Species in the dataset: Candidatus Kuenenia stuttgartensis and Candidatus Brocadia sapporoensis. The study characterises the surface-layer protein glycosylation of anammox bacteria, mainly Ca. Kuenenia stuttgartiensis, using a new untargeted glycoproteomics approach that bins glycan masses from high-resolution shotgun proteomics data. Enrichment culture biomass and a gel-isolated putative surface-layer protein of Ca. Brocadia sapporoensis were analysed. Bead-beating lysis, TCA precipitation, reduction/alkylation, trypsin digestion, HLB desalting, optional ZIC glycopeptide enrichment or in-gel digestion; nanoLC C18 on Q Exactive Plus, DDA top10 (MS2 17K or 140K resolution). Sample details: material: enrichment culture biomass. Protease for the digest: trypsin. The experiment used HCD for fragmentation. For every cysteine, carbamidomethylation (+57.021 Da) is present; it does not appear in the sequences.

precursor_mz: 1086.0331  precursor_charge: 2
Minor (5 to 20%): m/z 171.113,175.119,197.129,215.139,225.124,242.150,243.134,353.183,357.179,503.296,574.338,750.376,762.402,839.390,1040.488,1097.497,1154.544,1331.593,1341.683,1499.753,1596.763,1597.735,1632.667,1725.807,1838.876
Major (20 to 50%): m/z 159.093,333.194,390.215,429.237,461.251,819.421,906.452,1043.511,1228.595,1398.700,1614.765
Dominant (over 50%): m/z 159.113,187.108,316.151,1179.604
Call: SVELQDTGLGQHSGGMLAGWK
Est. probability: 0.99
Calculated mass: 2170.0477 Da; Intensity explained: 84%; Bond coverage: 16 of 20; Source protein: NADP-dependent isopropanol dehydrogenase (adh, Q1Q2Z1); Location: 91-111; Protein's organism: Kuenenia stuttgartiensis; Measured neutral mass: 2170.052 Da
Annotation: 159.093 -> imm W, 159.113 -> a2, 171.113 -> internal GL, 187.108 -> b2, 215.139 -> internal EL-CO, 225.124 -> internal EL-H2O, 242.150 -> internal LQ, 243.134 -> internal EL, 316.151 -> b3, 333.194 -> y2, 357.179 -> internal LQD, 390.215 -> y3, 429.237 -> b4, 461.251 -> y4, 574.338 -> y5, 750.376 -> y15 2+, 762.402 -> y7, 819.421 -> y8, 906.452 -> y9, 1043.511 -> y10, 1154.544 -> y11-NH3, 1228.595 -> y12, 1341.683 -> y13, 1398.700 -> y14, 1499.753 -> y15, 1596.763 -> y16-H2O, 1597.735 -> b16, 1614.765 -> y16, 1725.807 -> y17-NH3, 1838.876 -> b19